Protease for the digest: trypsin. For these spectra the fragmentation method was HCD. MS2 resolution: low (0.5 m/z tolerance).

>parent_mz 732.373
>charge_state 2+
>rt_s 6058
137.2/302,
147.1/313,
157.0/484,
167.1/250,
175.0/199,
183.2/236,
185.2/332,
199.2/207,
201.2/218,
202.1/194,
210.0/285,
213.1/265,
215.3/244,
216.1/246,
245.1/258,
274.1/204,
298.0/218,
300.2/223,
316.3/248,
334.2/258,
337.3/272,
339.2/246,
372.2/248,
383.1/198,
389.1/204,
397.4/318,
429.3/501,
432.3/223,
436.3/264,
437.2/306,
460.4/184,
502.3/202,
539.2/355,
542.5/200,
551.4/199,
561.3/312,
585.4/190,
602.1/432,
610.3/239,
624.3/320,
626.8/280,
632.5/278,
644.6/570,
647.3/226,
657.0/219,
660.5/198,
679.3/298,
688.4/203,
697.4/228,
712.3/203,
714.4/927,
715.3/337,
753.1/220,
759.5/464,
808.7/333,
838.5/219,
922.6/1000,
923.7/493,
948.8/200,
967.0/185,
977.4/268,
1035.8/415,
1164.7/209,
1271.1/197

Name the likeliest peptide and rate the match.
{"LADELYDALDGLR": "confident"}

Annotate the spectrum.
185.2: b2
300.2: b3
429.3: b4
460.4: y4
542.5: b5
644.6: y6
759.5: y7
922.6: y8
923.7: y8 iso1
1035.8: y9
1164.7: y10

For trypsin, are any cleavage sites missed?
No missed cleavages.